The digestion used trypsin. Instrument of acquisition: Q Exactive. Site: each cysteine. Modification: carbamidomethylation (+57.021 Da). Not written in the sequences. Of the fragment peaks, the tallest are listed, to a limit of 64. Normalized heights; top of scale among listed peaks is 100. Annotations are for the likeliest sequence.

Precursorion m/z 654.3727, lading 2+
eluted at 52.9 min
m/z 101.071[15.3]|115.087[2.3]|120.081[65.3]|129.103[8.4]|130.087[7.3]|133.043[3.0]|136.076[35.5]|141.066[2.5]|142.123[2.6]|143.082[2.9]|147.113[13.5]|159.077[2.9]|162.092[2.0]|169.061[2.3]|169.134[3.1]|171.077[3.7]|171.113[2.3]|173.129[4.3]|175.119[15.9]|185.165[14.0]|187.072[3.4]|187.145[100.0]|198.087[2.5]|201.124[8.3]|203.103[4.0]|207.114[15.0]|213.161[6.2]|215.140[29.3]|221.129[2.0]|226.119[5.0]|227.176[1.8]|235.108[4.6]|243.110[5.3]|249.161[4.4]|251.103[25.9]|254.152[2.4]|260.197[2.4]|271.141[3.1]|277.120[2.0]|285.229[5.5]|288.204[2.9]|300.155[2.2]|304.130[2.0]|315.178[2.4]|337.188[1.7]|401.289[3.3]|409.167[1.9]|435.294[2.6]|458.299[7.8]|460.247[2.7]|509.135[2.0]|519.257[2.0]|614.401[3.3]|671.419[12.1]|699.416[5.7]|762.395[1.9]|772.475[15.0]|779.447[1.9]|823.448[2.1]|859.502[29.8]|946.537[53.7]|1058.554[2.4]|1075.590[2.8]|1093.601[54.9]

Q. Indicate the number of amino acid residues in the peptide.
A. Its length is 12 residues.

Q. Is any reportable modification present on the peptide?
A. The answer is no.

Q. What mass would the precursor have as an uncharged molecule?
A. A neutral mass of 1306.731 Da follows from (m/z − 1.00728) × 2.

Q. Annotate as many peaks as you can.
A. {"175.119": "y1", "288.204": "y2", "401.289": "y3", "614.401": "y5", "671.419": "y6", "772.475": "y7", "859.502": "y8", "946.537": "y9", "1093.601": "y10", "215.140": "b2", "1075.590": "y10-18", "187.145": "a2", "141.066": "internal TG-18", "159.077": "internal TG", "185.165": "internal VI-28", "207.114": "internal FS-28", "213.161": "internal VI", "227.176": "internal II", "235.108": "internal FS", "271.141": "internal GNV", "120.081": "imm. F"}

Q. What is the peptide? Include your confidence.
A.
* TLFSSTGNVIIR, very strong

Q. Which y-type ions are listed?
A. y1, y2, y3, y5, y6, y7, y8, y9 and y10.